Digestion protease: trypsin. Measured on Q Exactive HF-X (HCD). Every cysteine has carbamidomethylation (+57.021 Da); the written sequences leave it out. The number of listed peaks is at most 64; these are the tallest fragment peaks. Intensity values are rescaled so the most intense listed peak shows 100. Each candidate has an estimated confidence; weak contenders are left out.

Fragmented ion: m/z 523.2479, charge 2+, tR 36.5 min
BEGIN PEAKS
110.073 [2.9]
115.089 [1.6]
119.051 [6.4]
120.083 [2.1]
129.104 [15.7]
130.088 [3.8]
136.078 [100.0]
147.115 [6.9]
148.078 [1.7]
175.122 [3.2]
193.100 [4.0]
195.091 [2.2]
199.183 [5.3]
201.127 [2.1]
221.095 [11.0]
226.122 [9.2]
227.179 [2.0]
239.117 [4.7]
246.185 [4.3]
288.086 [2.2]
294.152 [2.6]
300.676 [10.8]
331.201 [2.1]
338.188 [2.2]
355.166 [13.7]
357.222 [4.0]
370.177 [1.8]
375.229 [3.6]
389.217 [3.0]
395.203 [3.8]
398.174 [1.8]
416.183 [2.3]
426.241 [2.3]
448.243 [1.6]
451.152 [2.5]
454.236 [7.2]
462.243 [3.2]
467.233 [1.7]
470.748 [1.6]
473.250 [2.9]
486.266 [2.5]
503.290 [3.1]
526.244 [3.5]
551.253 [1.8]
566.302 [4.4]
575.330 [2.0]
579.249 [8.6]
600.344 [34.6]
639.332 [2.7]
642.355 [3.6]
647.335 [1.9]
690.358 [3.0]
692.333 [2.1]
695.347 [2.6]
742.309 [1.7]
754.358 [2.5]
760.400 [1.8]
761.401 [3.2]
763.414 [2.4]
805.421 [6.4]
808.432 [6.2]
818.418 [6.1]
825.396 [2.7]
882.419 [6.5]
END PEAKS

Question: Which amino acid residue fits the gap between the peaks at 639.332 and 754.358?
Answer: The gap equals 115.026 and corresponds to aspartate (D), which has a residue mass of 115.027.

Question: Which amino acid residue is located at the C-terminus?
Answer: That is lysine (K).

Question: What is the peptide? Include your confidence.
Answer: YGADLMTM[Oxidation]K (confidence 0.98)

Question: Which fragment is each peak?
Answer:
y1-H2O	129.104
y1-NH3	130.088
immonium Y	136.078
y1	147.115
a2	193.100
b2	221.095
y2	294.152
y3-CH4SO	331.201
y3	395.203
y4-CH4SO	462.243
y4	526.244
y5-CH4SO	575.330
y5	639.332
y6-CH4SO	690.358
y6	754.358
y7-CH4SO	761.401
y8-CH4SO	818.418
y7	825.396
y8	882.419
Looks chimeric with: ILKDGDYYPQEVK, charge 3, m/z 523.28; its peaks: b2 227.179, y2 246.185, y3 375.229, y4 503.290, y5 600.344, b6 642.355, y6 763.414, b7 805.421